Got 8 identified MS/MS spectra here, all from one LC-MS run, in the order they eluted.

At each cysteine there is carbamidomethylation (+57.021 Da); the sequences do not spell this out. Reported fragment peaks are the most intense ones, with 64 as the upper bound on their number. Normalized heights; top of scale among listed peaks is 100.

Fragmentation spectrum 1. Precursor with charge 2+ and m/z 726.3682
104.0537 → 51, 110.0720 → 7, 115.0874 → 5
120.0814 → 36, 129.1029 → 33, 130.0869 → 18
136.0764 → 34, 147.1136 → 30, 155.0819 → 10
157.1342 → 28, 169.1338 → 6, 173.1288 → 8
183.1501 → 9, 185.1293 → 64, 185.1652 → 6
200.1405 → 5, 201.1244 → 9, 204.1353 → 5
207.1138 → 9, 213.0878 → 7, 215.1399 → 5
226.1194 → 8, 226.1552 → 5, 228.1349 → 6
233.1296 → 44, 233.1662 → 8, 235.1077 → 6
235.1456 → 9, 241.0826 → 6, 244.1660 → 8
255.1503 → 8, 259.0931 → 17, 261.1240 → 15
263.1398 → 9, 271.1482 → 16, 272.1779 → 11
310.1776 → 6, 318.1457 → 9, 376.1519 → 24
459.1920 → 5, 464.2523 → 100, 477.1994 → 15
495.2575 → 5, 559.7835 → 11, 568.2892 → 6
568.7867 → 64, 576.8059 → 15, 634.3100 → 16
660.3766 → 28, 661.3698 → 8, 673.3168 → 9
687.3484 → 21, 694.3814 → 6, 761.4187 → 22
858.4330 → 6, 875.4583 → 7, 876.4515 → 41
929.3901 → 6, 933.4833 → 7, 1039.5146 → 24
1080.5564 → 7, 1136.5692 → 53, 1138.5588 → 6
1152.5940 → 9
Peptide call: LAMPYDTPVPGYK
Match confidence: confident
Mods: none
Molecular formula: C68H102N14O19S
Matched intensity: 68%
Bonds covered: 9 of 12
Assigned peaks:
y1+ 147.1136
y2+ 310.1776
y4+ 464.2523
y6+ 660.3766
y7+ 761.4187
y8+ 876.4515
y9+ 1039.5146
y10+ 1136.5692
y10++ 568.7867
y11++ 634.3100
b2+ 185.1293
y1-H2O+ 129.1029
y1-NH3+ 130.0869
y8-H2O+ 858.4330
y10-H2O++ 559.7835
a2+ 157.1342
int(PG) 155.0819
int(PY-CO) 233.1296
int(PY) 261.1240
int(PGY) 318.1457
int(PYD) 376.1519
int(PYDT) 477.1994
immonium M 104.0537
immonium Y 136.0764

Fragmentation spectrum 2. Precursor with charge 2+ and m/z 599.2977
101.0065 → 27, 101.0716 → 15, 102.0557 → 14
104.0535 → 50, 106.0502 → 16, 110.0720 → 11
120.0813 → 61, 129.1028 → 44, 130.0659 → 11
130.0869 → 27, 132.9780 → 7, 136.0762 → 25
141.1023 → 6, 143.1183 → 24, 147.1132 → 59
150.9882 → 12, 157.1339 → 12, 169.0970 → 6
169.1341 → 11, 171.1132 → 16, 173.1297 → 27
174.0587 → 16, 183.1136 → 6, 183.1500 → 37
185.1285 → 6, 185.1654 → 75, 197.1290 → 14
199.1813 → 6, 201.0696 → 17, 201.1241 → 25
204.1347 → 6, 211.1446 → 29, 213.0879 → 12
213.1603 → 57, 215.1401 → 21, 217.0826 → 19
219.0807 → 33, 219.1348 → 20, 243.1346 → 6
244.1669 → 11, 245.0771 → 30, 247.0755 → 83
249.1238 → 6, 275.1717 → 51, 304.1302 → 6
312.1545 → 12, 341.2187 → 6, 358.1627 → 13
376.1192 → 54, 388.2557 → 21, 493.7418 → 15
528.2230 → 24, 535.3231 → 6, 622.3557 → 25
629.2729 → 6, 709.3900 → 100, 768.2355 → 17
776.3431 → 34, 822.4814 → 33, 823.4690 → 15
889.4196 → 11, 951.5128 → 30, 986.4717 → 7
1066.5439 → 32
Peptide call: MDELSSFIGAK
Match confidence: confident
Mods: none
Molecular formula: C52H84N12O18S
Matched intensity: 57%
Bonds covered: 9 of 10
Assigned peaks:
y1+ 147.1132
y3+ 275.1717
y4+ 388.2557
y5+ 535.3231
y6+ 622.3557
y7+ 709.3900
y8+ 822.4814
y9+ 951.5128
y10+ 1066.5439
b2+ 247.0755
b3+ 376.1192
y1-H2O+ 129.1028
y1-NH3+ 130.0869
y2-NH3+ 201.1241
a2+ 219.0807
int(IG-CO) 143.1183
int(IG) 171.1132
int(EL-CO) 215.1401
int(DE-CO) 217.0826
int(EL) 243.1346
int(DE) 245.0771
int(DEL) 358.1627
immonium E 102.0557
immonium M 104.0535
immonium F 120.0813

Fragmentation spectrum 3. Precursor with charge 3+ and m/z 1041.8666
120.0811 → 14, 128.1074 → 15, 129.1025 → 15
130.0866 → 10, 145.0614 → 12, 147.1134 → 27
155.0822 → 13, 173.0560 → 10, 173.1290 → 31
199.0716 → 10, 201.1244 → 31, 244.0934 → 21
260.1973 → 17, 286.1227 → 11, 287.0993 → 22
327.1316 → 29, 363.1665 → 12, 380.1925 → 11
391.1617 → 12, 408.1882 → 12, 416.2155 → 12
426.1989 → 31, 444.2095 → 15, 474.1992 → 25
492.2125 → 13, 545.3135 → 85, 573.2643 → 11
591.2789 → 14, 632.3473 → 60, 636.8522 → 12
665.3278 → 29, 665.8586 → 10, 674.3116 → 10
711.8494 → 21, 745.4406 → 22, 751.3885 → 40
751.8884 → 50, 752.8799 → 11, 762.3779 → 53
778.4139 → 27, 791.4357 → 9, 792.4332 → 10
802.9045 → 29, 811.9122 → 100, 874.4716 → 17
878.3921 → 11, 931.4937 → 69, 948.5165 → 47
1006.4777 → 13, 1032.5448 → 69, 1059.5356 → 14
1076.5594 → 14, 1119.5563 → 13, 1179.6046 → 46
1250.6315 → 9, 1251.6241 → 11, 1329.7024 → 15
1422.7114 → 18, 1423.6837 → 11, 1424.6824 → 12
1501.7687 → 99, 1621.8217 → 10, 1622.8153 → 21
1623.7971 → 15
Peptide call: (+43.01)-DPKIAVAAQNCYKVTNGAFTGEISPGMIK
Match confidence: probable
Mods: carbamylation on the N-terminus
Molecular formula: C136H219N37O43S2
Matched intensity: 39%
Bonds covered: 11 of 28
Assigned peaks:
y1+ 147.1134
y2+ 260.1973
y5+ 545.3135
y6+ 632.3473
y7+ 745.4406
y8+ 874.4716
y9+ 931.4937
y10+ 1032.5448
y11+ 1179.6046
y12+ 1250.6315
y16+ 1621.8217
b13++ 751.8884
y1-H2O+ 129.1025
y1-NH3+ 130.0866
y15-H2O++ 752.8799
y16-NH3++ 802.9045
b8-H2O+ 791.4357
b8-NH3+ 792.4332
b27-H2O++ 1423.6837
int(PGM) 286.1227
immonium F 120.0811
y12+ iso1 1251.6241

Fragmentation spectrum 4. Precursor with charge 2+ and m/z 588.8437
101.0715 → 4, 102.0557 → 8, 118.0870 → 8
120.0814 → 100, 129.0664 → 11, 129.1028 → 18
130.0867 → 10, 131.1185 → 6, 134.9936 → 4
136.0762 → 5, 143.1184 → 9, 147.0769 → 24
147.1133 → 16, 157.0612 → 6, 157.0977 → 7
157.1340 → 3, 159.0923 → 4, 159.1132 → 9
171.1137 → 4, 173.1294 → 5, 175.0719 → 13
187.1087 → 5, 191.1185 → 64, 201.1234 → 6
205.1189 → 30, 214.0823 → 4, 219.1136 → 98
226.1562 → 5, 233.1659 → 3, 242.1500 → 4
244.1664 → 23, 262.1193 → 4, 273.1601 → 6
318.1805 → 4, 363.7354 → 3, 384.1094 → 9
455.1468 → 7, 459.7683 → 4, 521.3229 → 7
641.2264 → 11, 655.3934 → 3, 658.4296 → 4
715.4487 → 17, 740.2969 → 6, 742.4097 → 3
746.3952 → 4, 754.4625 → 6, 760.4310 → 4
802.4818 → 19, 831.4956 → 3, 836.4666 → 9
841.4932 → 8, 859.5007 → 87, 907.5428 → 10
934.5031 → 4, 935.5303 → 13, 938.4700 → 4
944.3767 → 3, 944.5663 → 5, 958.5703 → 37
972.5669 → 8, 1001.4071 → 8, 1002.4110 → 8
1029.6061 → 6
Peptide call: FAVGSGARLISV
Match confidence: confident
Mods: none
Molecular formula: C53H89N15O15
Matched intensity: 67%
Bonds covered: 9 of 11
Assigned peaks:
y1+ 118.0870
y2+ 205.1189
y6+ 658.4296
y7+ 715.4487
y8+ 802.4818
y9+ 859.5007
y10+ 958.5703
y11+ 1029.6061
b2+ 219.1136
b3+ 318.1805
b8+ 746.3952
b10+ 972.5669
y2-H2O+ 187.1087
y9-H2O+ 841.4932
a2+ 191.1185
a10+ 944.5663
int(GA-CO) 101.0715
int(GA) 129.0664
int(VG-CO) 129.1028
int(AV-CO) 143.1184
int(VG) 157.0977
int(AV) 171.1137
int(IS-CO) 173.1294
int(IS) 201.1234
immonium F 120.0814

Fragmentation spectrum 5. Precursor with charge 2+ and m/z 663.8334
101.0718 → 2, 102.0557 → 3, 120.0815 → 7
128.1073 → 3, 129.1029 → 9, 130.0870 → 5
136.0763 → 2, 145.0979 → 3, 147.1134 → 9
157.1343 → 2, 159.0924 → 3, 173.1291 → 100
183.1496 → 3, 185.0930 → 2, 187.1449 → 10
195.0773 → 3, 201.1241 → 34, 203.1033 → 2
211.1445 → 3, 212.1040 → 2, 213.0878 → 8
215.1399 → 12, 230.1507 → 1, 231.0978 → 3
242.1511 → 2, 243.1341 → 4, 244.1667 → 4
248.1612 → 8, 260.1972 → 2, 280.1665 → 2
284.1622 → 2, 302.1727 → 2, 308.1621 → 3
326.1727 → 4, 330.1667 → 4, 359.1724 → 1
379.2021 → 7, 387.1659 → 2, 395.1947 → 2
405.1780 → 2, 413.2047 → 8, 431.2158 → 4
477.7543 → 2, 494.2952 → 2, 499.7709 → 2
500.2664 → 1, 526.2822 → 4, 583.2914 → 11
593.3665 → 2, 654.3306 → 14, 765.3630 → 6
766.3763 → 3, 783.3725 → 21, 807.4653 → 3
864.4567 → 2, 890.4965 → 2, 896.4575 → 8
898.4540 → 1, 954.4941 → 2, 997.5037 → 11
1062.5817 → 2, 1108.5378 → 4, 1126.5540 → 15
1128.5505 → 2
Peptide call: SIETIEAGFMTK
Match confidence: probable
Mods: none
Molecular formula: C58H95N13O20S
Matched intensity: 80%
Bonds covered: 9 of 11
Assigned peaks:
y1+ 147.1134
y2+ 248.1612
y3+ 379.2021
y5+ 583.2914
y6+ 654.3306
y7+ 783.3725
y8+ 896.4575
y9+ 997.5037
y10+ 1126.5540
b2+ 201.1241
b3+ 330.1667
b4+ 431.2158
y1-H2O+ 129.1029
y1-NH3+ 130.0870
y2-H2O+ 230.1507
y7-H2O+ 765.3630
y10-H2O+ 1108.5378
b4-H2O+ 413.2047
a2+ 173.1291
a3+ 302.1727
int(TI-CO) 187.1449
int(ET-CO) 203.1033
int(ET-H2O) 213.0878
int(TI) 215.1399
int(ET) 231.0978
int(IE) 243.1341
int(EAGF) 405.1780
immonium E 102.0557
immonium F 120.0815

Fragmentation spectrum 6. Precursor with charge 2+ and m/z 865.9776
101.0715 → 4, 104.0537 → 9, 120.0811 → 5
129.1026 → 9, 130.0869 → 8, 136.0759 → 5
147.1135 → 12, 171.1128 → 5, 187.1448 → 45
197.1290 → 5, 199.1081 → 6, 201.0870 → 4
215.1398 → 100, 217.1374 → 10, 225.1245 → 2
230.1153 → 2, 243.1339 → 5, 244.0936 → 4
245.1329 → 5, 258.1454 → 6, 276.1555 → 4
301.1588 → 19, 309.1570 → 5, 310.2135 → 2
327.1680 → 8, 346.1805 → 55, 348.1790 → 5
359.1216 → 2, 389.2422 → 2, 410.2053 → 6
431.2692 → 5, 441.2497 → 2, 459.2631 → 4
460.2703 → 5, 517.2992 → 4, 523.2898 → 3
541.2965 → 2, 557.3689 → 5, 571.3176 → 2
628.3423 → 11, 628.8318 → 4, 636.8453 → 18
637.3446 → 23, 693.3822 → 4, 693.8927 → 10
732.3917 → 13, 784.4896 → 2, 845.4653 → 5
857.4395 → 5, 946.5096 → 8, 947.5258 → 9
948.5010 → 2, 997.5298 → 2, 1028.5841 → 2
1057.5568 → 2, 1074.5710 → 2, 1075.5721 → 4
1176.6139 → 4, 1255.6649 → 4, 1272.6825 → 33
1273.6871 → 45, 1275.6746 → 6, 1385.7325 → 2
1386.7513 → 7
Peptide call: TLMLPTQTISQGAIEK
Match confidence: confident
Mods: none
Molecular formula: C75H131N19O25S
Matched intensity: 80%
Bonds covered: 12 of 15
Assigned peaks:
y1+ 147.1135
y2+ 276.1555
y3+ 389.2422
y4+ 460.2703
y5+ 517.2992
y7+ 732.3917
y8+ 845.4653
y9+ 946.5096
y10+ 1074.5710
y12+ 1272.6825
y12++ 636.8453
y13++ 693.3822
b2+ 215.1398
b3+ 346.1805
b4+ 459.2631
y1-H2O+ 129.1026
y1-NH3+ 130.0869
y2-H2O+ 258.1454
y6-NH3+ 628.3423
y10-NH3+ 1057.5568
y12-NH3+ 1255.6649
b2-H2O+ 197.1290
b4-H2O+ 441.2497
a2+ 187.1448
a4+ 431.2692
int(PT-CO) 171.1128
int(PT) 199.1081
int(LM-CO) 217.1374
int(IE-H2O) 225.1245
int(TQ) 230.1153
int(IE) 243.1339
int(LM) 245.1329
int(PTQ-H2O) 309.1570
int(PTQ) 327.1680
int(PTQTI) 541.2965
immonium Q 101.0715
immonium M 104.0537
y12++ iso1 637.3446
y12+ iso1 1273.6871

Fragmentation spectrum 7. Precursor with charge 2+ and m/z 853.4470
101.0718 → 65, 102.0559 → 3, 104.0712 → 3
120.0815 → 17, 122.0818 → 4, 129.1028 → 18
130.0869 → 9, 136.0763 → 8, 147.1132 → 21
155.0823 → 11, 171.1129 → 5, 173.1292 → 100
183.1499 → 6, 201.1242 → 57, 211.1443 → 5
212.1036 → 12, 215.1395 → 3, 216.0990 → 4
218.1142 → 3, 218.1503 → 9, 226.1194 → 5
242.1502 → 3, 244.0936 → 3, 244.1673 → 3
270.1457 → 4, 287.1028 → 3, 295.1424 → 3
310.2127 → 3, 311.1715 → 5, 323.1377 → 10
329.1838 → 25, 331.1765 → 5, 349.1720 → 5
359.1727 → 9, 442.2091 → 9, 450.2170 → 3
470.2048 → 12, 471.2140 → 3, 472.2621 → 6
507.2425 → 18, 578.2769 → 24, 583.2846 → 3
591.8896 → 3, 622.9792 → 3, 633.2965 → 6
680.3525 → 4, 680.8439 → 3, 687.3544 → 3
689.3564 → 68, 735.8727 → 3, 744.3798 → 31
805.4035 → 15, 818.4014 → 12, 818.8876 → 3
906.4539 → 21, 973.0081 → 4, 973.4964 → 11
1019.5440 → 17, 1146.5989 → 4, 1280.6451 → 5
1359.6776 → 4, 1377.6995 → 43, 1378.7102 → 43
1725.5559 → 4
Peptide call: SIQPGGFLTNIAGTSDK
Match confidence: confident
Mods: none
Molecular formula: C74H120N20O26
Matched intensity: 80%
Bonds covered: 11 of 16
Assigned peaks:
y1+ 147.1132
y3+ 349.1720
y4+ 450.2170
y5+ 507.2425
y6+ 578.2769
y8+ 805.4035
y9+ 906.4539
y10+ 1019.5440
y13+ 1280.6451
y14+ 1377.6995
y14++ 689.3564
b2+ 201.1242
b3+ 329.1838
b7+ 687.3544
y1-H2O+ 129.1028
y1-NH3+ 130.0869
y14-H2O+ 1359.6776
y14-H2O++ 680.3525
y14-NH3++ 680.8439
y15-H2O++ 744.3798
b3-H2O+ 311.1715
a2+ 173.1292
int(PG) 155.0823
int(PGG) 212.1036
int(LT) 215.1395
int(TN) 216.0990
int(QP) 226.1194
int(IQ) 242.1502
int(PGGF) 359.1727
immonium Q 101.0718
immonium F 120.0815
y14+ iso1 1378.7102

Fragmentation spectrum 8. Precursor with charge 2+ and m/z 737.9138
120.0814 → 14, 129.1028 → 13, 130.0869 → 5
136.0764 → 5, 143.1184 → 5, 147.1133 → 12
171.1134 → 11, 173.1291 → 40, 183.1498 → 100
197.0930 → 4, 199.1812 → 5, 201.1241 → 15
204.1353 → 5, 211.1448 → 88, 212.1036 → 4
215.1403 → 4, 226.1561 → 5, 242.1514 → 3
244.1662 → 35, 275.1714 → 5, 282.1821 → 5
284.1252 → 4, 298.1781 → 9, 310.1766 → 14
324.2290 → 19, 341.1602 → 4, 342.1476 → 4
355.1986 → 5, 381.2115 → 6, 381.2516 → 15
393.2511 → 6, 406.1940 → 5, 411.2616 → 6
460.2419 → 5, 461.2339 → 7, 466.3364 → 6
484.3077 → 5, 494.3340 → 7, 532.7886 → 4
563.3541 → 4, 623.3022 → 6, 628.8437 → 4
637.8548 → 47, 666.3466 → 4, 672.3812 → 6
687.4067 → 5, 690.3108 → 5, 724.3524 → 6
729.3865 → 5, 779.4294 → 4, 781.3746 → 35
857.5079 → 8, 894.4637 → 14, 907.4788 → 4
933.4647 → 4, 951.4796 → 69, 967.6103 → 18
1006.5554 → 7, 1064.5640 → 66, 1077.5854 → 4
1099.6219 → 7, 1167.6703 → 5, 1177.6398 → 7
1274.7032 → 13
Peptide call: SIPIIGLGTYSEPK
Match confidence: confident
Mods: none
Molecular formula: C68H111N15O21
Matched intensity: 79%
Bonds covered: 11 of 13
Assigned peaks:
y1+ 147.1133
y2+ 244.1662
y4+ 460.2419
y5+ 623.3022
y6+ 724.3524
y7+ 781.3746
y8+ 894.4637
y9+ 951.4796
y10+ 1064.5640
y10++ 532.7886
y11+ 1177.6398
y12+ 1274.7032
y12++ 637.8548
b2+ 201.1241
b3+ 298.1781
b4+ 411.2616
y1-H2O+ 129.1028
y1-NH3+ 130.0869
y2-H2O+ 226.1561
y3-H2O+ 355.1986
y9-H2O+ 933.4647
y12-H2O++ 628.8437
b4-H2O+ 393.2511
b6-H2O+ 563.3541
a2+ 173.1291
int(IG-CO) 143.1184
int(IG) 171.1134
int(IP-CO) 183.1498
int(IP) 211.1448
int(IPI) 324.2290
int(PIIG) 381.2516
int(PIIGL) 494.3340
immonium Y 136.0764

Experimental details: Sample from Homo sapiens. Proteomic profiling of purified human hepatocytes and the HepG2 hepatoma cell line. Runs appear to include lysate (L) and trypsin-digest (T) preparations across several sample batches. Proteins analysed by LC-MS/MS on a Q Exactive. The sample: method: Q Exactive, LC-MS/MS. Fragmentation used: HCD.